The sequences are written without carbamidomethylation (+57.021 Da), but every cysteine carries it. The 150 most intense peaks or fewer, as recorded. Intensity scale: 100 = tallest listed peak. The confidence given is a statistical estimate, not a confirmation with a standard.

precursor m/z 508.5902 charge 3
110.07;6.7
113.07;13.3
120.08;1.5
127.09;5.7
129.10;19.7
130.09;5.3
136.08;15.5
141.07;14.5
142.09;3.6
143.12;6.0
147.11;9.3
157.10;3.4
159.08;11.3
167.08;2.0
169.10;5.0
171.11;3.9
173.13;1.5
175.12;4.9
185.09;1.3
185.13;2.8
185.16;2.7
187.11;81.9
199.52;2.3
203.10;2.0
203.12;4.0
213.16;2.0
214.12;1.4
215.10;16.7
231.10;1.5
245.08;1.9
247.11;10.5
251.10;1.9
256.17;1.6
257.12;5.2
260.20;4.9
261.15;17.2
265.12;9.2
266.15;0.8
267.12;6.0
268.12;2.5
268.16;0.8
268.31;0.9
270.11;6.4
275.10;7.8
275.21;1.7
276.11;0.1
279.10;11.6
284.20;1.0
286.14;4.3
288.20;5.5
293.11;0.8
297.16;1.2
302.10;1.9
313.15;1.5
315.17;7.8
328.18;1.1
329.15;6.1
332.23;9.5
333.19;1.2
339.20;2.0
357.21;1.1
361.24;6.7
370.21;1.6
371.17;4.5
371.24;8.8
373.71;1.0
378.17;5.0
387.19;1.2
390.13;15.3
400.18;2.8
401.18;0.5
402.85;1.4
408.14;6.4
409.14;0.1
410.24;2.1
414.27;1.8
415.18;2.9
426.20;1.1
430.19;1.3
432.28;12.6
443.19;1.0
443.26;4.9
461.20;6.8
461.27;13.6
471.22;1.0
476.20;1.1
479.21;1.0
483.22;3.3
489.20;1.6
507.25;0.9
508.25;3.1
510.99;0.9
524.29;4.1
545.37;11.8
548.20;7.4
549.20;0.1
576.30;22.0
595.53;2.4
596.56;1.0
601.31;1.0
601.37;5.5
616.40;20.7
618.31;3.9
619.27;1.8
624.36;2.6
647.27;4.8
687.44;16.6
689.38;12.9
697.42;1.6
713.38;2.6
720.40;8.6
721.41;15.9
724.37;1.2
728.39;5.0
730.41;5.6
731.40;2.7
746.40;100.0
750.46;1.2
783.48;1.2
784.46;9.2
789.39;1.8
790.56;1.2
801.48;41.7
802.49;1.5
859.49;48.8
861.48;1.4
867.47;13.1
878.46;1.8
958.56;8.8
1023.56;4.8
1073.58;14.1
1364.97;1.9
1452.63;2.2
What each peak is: 129.10 -> y1-H2O; 130.09 -> y1-NH3; 136.08 -> immonium Y; 141.07 -> b2-H2O; 147.11 -> y1; 159.08 -> b2; 270.11 -> b3-H2O; 275.21 -> y2; 284.20 -> internal LGL; 286.14 -> internal GLD; 297.16 -> internal EGK-H2O; 302.10 -> internal DEG; 315.17 -> internal EGK; 328.18 -> internal DVL; 332.23 -> y3; 373.71 -> y7^2+; 378.17 -> internal YDV; 390.13 -> internal EYD-H2O; 408.14 -> internal EYD; 409.14 -> internal EYD isotope; 415.18 -> internal GLDE; 430.19 -> internal DEGK; 443.26 -> y4-H2O; 461.27 -> y4; 548.20 -> b5-H2O; 549.20 -> b5-H2O isotope; 576.30 -> y5; 647.27 -> b6-H2O; 689.38 -> y6; 728.39 -> y7-H2O; 746.40 -> y7; 859.49 -> y8; 958.56 -> y9; 1073.58 -> y10
Suggested sequence: GTEYDVLGLDEGKK
Certainty: almost certain
Formula: C66H106N16O25 | Precursor error: -1.8 ppm | Intensity explained: 42% | Cleavages seen: 11 of 13 | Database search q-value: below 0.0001

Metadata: The origin of the sample is Schistosoma mansoni. Sample conditions: material: esophageal fragment of adult worm; time: adult, 45 days after mouse infection. Digestion enzyme: trypsin. Spectrometer: Q Exactive HF.